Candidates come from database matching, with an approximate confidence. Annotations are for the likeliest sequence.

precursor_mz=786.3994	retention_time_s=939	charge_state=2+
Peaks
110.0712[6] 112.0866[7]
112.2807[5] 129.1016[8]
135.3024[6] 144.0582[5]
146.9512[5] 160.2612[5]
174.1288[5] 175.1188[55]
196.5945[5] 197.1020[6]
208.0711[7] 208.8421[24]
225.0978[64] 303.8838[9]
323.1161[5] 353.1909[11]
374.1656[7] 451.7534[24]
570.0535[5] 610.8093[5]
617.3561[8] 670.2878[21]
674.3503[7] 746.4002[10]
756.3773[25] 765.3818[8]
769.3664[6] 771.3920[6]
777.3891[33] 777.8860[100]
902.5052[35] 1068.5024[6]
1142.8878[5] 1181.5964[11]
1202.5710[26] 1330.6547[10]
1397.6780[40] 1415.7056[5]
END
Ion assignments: y1 +R at 175.1188, y5 at 617.3561, y6 +E at 746.4002, y7 +R at 902.5052, y7(2+) at 451.7534, y10(2+) +KW(ox)D at 674.3503, b2 +SH at 225.0978, b3 +K at 353.1909, b5 +W(ox)D at 670.2878, b8 +REL at 1068.5024, b9 +I at 1181.5964, b11 +SE at 1397.6780, y3-17 at 374.1656, y9-17 at 1202.5710, y10-17 at 1330.6547, a2 at 197.1020, p-18(2+) at 777.3891, p-17(2+) at 777.8860, immonium H at 110.0712, immonium R-17 at 112.0866
Putative peptide: SHKW(ox)DRELISER
Probability: 75%
Other possibilities: none found

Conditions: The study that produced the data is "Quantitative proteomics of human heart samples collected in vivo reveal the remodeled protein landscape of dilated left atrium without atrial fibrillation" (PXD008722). Sampled organism(s): Homo sapiens. Conditions of this sample: material: right atrium biopsy; clinical group: mitral valve regurgitation; fraction: 12. Digestion of the proteins employed trypsin. For these measurements the instrument was Q Exactive and fragmentation was done by HCD.